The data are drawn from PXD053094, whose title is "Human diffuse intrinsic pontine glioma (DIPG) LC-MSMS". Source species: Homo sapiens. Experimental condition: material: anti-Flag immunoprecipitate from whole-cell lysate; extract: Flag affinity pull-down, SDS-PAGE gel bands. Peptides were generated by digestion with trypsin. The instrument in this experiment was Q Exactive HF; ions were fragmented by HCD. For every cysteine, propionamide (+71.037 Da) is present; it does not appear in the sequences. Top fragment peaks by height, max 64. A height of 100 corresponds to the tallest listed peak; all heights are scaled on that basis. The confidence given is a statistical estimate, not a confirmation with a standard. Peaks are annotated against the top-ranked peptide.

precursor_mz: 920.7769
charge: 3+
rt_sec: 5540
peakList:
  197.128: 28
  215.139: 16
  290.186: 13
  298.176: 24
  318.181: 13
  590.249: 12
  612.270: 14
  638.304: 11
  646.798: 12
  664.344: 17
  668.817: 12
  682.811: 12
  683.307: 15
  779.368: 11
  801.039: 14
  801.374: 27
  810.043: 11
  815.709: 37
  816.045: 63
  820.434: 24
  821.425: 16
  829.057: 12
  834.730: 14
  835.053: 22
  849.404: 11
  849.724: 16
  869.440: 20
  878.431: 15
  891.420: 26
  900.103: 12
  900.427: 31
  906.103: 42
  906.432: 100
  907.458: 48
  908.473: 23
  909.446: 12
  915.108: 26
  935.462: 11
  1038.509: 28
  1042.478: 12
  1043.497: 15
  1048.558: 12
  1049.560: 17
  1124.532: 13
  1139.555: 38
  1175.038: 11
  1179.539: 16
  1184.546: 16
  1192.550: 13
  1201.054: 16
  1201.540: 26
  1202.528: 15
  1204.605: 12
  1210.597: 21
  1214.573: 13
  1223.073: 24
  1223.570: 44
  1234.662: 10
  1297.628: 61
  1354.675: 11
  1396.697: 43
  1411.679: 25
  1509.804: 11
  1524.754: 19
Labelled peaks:
664.344 → y_5
820.434 → y_7
907.458 → y_8
1038.509 → y_9
1139.555 → y_10
1210.597 → y_11
1297.628 → y_12
1396.697 → y_13
1042.478 → y_19^2+
1223.073 → y_22^2+
849.404 → y_23^3+
215.139 → b_2
682.811 → b_12^2+
1214.573 → y_22-NH3^2+
197.128 → b_2-H2O
298.176 → b_3-H2O
915.108 → parent-NH3^3+
683.307 → b_12^2+ iso1
1223.570 → y_22^2+ iso1
Candidate peptides:
#1 LTTPTYGDLNHLVSATMSGVTTCLR, carrying a potassium ion in place of a proton (+37.956 Da) at an undetermined site [90%]